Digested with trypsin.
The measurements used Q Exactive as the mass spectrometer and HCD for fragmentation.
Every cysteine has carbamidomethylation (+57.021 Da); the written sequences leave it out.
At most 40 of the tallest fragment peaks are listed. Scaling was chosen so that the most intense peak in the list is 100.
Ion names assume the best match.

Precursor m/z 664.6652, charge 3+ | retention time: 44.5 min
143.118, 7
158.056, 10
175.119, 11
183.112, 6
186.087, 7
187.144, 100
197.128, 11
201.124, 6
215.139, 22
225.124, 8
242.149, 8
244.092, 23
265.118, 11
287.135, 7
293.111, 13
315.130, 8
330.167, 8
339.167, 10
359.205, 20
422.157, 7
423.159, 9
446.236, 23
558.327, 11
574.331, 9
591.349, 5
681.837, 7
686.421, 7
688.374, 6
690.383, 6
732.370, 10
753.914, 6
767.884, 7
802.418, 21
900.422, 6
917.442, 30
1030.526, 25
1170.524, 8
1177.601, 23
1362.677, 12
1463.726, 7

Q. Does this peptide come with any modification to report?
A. Nope.

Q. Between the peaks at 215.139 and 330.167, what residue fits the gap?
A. Difference 115.028, in line with aspartate (D) (residue mass 115.027).

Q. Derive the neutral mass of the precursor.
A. Mass (neutral) 1990.974 Da, computed as (m/z − 1.00728) × 3.

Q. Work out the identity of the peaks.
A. 175.119 (y1) | 186.087 (internal GQ) | 187.144 (a2) | 197.128 (b2-H2O) | 215.139 (b2) | 244.092 (internal DQ) | 287.135 (internal TGQ) | 315.130 (internal DQA) | 330.167 (b3) | 359.205 (y3) | 446.236 (y4) | 574.331 (y5) | 681.837 (y12(2+)) | 688.374 (y6) | 732.370 (y13(2+)) | 767.884 (y14(2+)) | 802.418 (y7) | 900.422 (y8-NH3) | 917.442 (y8) | 1030.526 (y9) | 1177.601 (y10) | 1362.677 (y12) | 1463.726 (y13)

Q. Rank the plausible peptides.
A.
1) TLDQATGQFLDNNKSPSR (prob. 99%)

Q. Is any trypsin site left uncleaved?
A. The number of missed sites is 1: after K14.

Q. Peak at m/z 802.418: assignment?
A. mz=802.418; ion=y7; description=the last 7 residues (NNKSPSR), charge 1+

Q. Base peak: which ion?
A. m/z 187.144 is assigned as a2, that is, the first 2 residues (TL), charge 1+, minus CO.